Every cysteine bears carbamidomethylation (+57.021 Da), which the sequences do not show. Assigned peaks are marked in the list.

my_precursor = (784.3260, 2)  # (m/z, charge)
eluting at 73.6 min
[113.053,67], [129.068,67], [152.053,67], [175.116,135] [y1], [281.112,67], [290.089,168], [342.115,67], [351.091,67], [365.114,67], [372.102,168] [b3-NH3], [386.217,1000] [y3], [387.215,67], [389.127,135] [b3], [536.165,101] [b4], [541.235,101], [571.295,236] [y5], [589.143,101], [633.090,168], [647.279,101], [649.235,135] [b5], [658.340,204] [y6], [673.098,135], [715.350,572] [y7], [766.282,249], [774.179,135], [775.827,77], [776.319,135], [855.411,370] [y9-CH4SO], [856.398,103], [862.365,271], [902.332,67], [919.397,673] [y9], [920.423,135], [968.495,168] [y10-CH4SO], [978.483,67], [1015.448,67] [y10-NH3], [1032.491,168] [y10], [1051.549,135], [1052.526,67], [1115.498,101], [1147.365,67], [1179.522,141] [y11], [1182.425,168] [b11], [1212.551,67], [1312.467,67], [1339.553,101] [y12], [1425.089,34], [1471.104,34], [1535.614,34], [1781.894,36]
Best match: NNCM(ox)LGM(ox)GSGQPNR
P(correct): 99%
PTMs: oxidation on M4 and oxidation on M7 | Calculated monoisotopic mass: 1566.6337 Da | Precursor error: +2.4 ppm | Backbone bonds with an ion: 9 of 13 | Observed mass: 1566.637 Da | Residues whose order the peaks leave open: G6-M7, G10-Q11, P12-N13

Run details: Sample organism: Arabidopsis thaliana. The peptides come from proteins digested with trypsin. The instrument was TripleTOF 5600.